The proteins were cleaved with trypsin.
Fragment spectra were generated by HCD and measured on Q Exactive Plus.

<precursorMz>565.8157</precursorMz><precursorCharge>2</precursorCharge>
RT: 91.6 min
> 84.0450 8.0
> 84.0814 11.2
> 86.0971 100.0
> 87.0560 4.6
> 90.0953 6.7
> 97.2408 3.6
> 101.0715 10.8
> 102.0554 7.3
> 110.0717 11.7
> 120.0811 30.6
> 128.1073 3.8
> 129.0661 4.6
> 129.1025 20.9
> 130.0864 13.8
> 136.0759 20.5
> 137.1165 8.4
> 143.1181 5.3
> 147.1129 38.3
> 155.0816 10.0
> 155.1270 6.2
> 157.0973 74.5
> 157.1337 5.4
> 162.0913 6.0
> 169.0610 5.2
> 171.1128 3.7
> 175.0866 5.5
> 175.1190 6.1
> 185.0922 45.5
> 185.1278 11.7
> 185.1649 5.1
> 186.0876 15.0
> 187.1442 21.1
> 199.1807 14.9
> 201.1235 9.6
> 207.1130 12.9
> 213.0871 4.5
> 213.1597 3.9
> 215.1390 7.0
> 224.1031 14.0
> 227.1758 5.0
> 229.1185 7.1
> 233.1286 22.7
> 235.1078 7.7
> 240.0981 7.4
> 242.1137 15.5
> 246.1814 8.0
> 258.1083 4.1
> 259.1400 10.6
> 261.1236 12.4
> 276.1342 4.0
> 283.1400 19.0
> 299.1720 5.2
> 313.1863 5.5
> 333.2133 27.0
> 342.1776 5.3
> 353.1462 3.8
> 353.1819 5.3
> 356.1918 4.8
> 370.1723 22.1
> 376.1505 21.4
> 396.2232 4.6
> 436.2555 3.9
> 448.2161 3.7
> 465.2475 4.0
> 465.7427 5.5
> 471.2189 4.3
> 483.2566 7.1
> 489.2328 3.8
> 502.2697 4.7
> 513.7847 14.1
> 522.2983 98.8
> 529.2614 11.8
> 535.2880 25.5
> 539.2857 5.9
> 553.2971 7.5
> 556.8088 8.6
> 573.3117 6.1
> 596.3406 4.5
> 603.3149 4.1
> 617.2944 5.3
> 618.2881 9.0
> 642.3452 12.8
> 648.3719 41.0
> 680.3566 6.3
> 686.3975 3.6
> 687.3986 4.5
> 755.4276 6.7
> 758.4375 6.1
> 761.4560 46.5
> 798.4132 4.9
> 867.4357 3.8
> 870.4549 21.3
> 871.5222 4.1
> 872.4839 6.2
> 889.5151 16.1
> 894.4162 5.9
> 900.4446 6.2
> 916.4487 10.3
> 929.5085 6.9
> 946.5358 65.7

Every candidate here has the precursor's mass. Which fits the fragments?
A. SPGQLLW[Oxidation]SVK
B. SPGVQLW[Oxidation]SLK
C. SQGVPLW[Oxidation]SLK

The answer is SPGQLLW[Oxidation]SVK, option A. Match counts for b and y ions: 15 for A, 6 for B and 2 for C.

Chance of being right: 90%
Assignments: 84.0450: Imm-Q-17, 84.0814: Imm-K-17, 86.0971: Imm-L/I, 101.0715: Imm-Q, 129.1025: y1-18, 130.0864: y1-17, 147.1129: y1, 155.0816: internal-PG, 157.0973: a2, 185.0922: b2, 186.0876: internal-GQ, 199.1807: internal-LL-28, 224.1031: b3-18, 227.1758: internal-LL, 242.1137: b3, 246.1814: y2, 283.1400: internal-PGQ, 299.1720: internal-GQL, 333.2133: y3, 342.1776: a4, 353.1462: b4-17, 370.1723: b4, 396.2232: internal-PGQL, 436.2555: y7-18(2+), 465.2475: b5-18, 483.2566: b5, 502.2697: internal-LW[Oxidation]SV, 513.7847: y9-17(2+), 522.2983: y9(2+), 535.2880: y4, 556.8088: precursor-18(2+), 596.3406: b6, 648.3719: y5, 761.4560: y6, 798.4132: b7, 867.4357: b8-18, 872.4839: y7-17, 889.5151: y7, 929.5085: y8-17, 946.5358: y8